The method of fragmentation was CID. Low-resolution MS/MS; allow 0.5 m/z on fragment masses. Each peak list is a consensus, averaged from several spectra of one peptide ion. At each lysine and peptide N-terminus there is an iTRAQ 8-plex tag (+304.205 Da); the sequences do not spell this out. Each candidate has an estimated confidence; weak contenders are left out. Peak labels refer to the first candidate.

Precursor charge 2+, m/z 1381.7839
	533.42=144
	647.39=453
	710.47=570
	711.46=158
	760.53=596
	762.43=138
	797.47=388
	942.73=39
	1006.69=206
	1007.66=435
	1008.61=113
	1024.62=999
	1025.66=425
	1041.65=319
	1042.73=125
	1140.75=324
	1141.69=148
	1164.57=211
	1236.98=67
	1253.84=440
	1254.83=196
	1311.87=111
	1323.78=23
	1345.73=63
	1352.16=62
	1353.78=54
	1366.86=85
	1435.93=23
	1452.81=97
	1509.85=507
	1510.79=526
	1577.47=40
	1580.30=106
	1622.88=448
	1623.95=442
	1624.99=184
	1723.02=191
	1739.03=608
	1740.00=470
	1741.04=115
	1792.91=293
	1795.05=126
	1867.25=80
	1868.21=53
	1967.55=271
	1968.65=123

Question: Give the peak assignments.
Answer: 710.47 is y6, 797.47 is y7 +S, 1024.62 is y9 +QV, 1452.81 is y13, 1509.85 is y14 +G, 1622.88 is y15 +L, 1792.91 is y17 +AV, 533.42 is b2 +EV, 647.39 is b3 +N, 760.53 is b4 +L, 1041.65 is b7 +PIA, 1140.75 is b8 +V, 1253.84 is b9 +L, 1510.79 is b12 +GAE, 1739.03 is b14 +ID, 1867.25 is b15 +Q, 1006.69 is y9-H2O, 1435.93 is y13-NH3, 1236.98 is b9-NH3, 942.73 is a6, 1353.78 is a11, 711.46 is y6 13C, 1025.66 is y9 13C, 1042.73 is b7 13C, 1141.69 is b8 13C, 1254.83 is b9 13C, 1740.00 is b14 13C, 1868.21 is b15 13C

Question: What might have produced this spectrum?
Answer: EVNLPIAVLGAEIDQVSPPELVR - secure

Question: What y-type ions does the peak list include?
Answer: y6, y7, y9, y13, y14, y15 and y17.

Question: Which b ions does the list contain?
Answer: b2, b3, b4, b7, b8, b9, b12, b14 and b15.